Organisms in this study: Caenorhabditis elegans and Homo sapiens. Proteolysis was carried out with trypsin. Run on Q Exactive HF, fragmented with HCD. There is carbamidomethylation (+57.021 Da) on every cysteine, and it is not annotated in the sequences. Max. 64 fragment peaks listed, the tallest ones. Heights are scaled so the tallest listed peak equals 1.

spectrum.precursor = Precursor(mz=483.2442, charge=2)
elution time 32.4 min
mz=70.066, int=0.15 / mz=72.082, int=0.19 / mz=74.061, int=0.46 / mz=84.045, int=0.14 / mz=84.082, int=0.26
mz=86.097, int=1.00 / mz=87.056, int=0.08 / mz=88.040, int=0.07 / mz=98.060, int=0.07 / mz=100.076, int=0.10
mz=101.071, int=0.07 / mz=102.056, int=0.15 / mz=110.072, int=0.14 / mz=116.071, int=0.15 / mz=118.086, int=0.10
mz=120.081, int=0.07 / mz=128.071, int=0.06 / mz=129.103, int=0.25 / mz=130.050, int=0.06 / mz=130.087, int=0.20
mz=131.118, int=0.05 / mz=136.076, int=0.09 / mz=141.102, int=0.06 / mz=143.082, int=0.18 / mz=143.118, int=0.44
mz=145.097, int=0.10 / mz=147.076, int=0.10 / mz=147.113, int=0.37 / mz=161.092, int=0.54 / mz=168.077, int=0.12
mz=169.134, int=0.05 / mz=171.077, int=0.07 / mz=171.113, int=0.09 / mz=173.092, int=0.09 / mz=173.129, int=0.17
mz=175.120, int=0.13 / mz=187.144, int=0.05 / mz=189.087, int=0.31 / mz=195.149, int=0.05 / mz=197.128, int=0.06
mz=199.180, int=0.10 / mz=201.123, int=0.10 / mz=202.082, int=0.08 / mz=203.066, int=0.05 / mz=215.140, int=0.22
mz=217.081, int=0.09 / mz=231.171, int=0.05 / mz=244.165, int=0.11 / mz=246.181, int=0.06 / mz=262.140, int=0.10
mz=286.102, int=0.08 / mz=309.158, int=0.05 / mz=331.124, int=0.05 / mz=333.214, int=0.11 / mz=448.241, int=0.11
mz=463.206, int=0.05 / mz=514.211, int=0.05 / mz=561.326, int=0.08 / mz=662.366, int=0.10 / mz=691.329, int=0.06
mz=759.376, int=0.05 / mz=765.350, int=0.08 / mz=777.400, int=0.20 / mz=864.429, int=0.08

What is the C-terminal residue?
Lysine, i.e. K.

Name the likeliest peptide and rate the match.
1. TSDTLDSVK, confident

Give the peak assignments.
147.113 y1 | 246.181 y2 | 333.214 y3 | 448.241 y4 | 561.326 y5 | 777.400 y7 | 864.429 y8 | 189.087 b2 | 129.103 y1-H2O | 130.087 y1-NH3 | 171.077 b2-H2O | 286.102 b3-H2O | 74.061 a1 | 161.092 a2 | 187.144 internal TL-CO | 197.128 internal TL-H2O | 203.066 internal SD | 215.140 internal TL | 217.081 internal DT | 72.082 V immonium | 84.082 K-NH3 immonium | 86.097 L/I immonium | 88.040 D immonium

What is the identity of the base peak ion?
The annotation at m/z 86.097 is L/I immonium, which stands for the immonium ion of leucine or isoleucine.

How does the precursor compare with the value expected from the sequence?
Calculated m/z: 483.2429; error: +2.6 ppm.

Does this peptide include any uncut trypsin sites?
Count: 0.

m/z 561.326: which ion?
The ion observed at m/z 561.326 is y5. It represents the last 5 residues (LDSVK), charge 1+.